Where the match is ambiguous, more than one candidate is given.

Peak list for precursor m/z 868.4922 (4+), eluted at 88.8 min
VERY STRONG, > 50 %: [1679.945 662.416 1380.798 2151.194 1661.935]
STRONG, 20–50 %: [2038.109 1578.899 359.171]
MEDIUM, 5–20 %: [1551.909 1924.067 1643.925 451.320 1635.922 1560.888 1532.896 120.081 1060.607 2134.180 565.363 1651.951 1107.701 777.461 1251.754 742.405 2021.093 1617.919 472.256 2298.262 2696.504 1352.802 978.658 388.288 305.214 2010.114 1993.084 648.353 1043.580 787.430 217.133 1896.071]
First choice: (+304.21)-QK(+304.21)IEGSEPTTPFNLFIGNLNPNK(+304.21)
Reliability: almost certain
Chemical formula: C139[13C]21H255N33[15N]6O45 | Calculated mass: 3469.9391 Da | Precursor mass error: +0.2 ppm | Matched intensity: 85% | Backbone bonds with an ion: 14 of 22 | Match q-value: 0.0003 | Source protein: Nucleolin (Ncl, P13383) | Location: 300-322 | Organism: Rattus norvegicus | Neutral mass: 3469.940 Da | Order taken from the database: Q1-I3, G5-S6, P8-T9, P11-F12, G17-N20
Ions assigned:
y1	451.320
y2	565.363
y3	662.416
y7	1060.607
b3	978.658
b4	1107.701
b6	1251.754
b7	1380.798
b9	1578.899
b10	1679.945
b12	1924.067
b13	2038.109
b14	2151.194
b15	2298.262
y7-NH3	1043.580
b9-H2O	1560.888
b10-H2O	1661.935
b13-NH3	2021.093
b14-NH3	2134.180
a7	1352.802
a10	1651.951
a12	1896.071
a13	2010.114
internal PFN	359.171
internal PFNL	472.256
F immonium	120.081
cleaved tag	305.214

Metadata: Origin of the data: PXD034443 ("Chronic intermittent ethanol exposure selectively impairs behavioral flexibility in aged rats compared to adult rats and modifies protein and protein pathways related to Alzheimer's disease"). Organism(s): Rattus norvegicus. Experimental condition: material: hippocampus; time: young adult (8 weeks old at start); tmt mix: ethanol gavage and water gavage rats; fraction: 18. The digest was prepared with trypsin. For these measurements the instrument was Q Exactive HF.